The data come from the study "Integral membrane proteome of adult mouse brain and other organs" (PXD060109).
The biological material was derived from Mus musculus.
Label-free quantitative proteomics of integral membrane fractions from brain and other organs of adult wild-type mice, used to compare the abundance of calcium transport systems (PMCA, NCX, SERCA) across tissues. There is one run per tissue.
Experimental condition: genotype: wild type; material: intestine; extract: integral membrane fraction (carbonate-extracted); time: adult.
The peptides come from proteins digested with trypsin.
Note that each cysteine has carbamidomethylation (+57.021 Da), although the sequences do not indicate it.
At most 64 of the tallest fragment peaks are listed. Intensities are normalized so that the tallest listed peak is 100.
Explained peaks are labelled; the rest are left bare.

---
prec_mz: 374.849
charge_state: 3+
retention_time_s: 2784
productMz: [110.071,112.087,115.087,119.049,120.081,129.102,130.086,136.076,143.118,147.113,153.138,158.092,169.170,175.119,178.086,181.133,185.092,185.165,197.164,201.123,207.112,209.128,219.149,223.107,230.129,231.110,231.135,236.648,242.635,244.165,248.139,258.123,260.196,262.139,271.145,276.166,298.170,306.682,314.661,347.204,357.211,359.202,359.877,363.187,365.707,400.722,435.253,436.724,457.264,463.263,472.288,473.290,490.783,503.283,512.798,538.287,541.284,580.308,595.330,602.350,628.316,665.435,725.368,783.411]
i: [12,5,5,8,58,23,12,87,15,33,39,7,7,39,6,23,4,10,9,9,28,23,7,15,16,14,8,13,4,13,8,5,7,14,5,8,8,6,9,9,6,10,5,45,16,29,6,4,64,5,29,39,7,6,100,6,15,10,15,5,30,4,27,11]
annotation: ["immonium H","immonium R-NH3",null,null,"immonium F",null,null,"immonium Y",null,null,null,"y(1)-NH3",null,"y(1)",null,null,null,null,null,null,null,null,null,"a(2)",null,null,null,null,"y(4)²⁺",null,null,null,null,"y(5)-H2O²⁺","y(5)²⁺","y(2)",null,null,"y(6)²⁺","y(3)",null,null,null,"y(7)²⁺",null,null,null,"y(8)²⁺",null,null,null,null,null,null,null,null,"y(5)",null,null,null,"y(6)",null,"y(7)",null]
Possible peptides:
#1 YSFPSGHATR | 99%
Modified residues: none
Molecular formula: C50H71N15O15
Calculated mass: 1121.5254 Da
Cleavages seen: 8 of 9
Protein: Polyisoprenoid diphosphate/phosphate phosphohydrolase PLPP6 (Plpp6, Q9D4F2)
Position in protein: 205-214